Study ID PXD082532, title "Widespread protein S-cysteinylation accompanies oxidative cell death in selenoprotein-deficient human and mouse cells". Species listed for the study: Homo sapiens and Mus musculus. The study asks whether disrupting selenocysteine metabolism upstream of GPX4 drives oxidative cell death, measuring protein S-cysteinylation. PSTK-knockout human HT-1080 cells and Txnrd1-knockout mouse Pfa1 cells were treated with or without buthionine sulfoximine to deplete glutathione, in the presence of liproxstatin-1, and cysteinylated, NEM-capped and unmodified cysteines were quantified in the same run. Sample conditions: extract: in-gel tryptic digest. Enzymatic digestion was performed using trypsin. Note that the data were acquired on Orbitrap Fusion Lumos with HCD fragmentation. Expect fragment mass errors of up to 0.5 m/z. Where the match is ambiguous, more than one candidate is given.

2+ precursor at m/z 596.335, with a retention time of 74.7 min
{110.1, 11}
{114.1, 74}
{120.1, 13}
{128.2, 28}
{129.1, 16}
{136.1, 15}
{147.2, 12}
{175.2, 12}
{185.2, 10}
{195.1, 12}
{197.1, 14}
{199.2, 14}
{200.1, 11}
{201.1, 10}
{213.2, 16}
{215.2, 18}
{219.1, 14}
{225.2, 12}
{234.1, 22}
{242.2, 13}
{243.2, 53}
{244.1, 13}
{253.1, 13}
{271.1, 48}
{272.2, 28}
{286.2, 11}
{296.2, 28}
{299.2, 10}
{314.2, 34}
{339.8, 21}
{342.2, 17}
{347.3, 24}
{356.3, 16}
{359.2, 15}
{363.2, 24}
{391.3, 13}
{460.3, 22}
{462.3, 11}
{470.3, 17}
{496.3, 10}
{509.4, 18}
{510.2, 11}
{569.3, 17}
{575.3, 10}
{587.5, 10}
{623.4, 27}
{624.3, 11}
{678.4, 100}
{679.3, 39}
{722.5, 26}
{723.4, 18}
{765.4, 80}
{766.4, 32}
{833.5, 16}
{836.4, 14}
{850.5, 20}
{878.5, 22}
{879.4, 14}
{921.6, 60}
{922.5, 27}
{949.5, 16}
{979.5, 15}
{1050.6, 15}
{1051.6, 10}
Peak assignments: 114.1 (a1); 136.1 (imm. Y); 147.2 (y1); 234.1 (y2); 243.2 (a2); 253.1 (b2-H2O); 271.1 (b2); 314.2 (a3); 342.2 (b3); 347.3 (y3); 460.3 (y4); 470.3 (b4); 569.3 (b5); 587.5 (prec-H2O++); 623.4 (y5); 624.3 (y5 isotope); 722.5 (y6); 833.5 (y7-NH3); 850.5 (y7); 921.6 (y8); 922.5 (y8 isotope); 1050.6 (y9); 1051.6 (y9 isotope)
Likeliest peptide: [+42.0106]-VEAQVYILSK (0.85)
Formula: C55H90N12O17 | Calculated mass: 1190.6547 Da | Matched intensity: 42% | Cleavages seen: 9 of 9 | Neutral mass: 1190.655 Da | Order not shown by the fragments: none